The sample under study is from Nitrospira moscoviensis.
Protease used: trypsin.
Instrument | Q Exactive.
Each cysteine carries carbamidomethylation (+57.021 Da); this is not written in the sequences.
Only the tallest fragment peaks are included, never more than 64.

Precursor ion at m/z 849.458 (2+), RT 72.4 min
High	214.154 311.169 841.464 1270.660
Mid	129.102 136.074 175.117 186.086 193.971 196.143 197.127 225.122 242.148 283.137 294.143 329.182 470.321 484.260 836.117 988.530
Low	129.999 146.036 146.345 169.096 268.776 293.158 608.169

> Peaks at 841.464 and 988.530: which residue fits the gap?
Measured gap 147.066 versus residue mass 147.068: a match to phenylalanine (F).

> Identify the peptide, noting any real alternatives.
QLSVPANFPFIHATR
Match confidence: very strong, 99%

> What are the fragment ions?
{"internal-PA": 169.096, "y1": 175.117, "internal-AN": 186.086, "internal-VP": 197.127, "a2": 214.154, "b2-NH3": 225.122, "b2": 242.148, "internal-PAN": 283.137, "b3-H2O": 311.169, "b3": 329.182, "y4": 484.260, "y7": 841.464, "y8": 988.530, "y11": 1270.660}

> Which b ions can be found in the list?
b2 and b3.

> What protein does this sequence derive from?
Xaa-Pro aminopeptidase (pepP, A0A0K2GFL6), residues 103 to 117.

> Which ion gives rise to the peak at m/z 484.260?
Assignment for m/z 484.260: y4, i.e. the last 4 residues (HATR), charge 1+.

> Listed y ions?
y1, y4, y7, y8 and y11.